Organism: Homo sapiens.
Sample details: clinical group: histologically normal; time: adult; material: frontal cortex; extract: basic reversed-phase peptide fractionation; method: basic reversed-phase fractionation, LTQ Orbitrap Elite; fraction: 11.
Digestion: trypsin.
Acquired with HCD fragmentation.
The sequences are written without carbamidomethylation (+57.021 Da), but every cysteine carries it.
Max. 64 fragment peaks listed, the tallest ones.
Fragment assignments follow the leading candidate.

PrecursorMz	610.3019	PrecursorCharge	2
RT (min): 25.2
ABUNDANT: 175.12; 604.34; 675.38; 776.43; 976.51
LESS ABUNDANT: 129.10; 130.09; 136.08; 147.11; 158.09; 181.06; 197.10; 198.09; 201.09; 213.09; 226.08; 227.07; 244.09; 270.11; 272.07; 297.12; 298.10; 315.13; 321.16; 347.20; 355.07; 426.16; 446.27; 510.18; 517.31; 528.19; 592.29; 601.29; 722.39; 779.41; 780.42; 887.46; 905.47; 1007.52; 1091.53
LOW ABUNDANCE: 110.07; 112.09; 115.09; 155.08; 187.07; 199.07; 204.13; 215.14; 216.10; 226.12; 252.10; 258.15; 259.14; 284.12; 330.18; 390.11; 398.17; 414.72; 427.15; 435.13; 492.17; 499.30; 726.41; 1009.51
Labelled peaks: y1 at 175.12, y3 at 347.20, y4 at 446.27, y5 at 517.31, y6 at 604.34, y7 at 675.38, y8 at 776.43, y9 at 905.47, y10 at 976.51, y11 at 1091.53, b2 at 244.09, b3 at 315.13, y1-NH3 at 158.09, y2-NH3 at 259.14, y3-NH3 at 330.18, y5-H2O at 499.30, y9-H2O at 887.46, b2-H2O at 226.08, b2-NH3 at 227.07, b3-H2O at 297.12, b3-NH3 at 298.10, b4-H2O at 426.16, b4-NH3 at 427.15, b5-NH3 at 528.19, a2 at 216.10, precursor-H2O++ at 601.29, internal-N[+0.9840]A at 187.07, internal-AE at 201.09, internal-SAV at 258.15, imm R-NH3 at 112.09
ID: QN[+0.9840]AETASAVATR
Reliability: 98%
Error: +4.3 ppm
Share of listed intensity explained: 68%
Bond coverage: 10 of 11
Protein match: Nuclear receptor coactivator 7 (NCOA7, Q8NI08)
Organism: Homo sapiens
Measured neutral mass: 1218.589 Da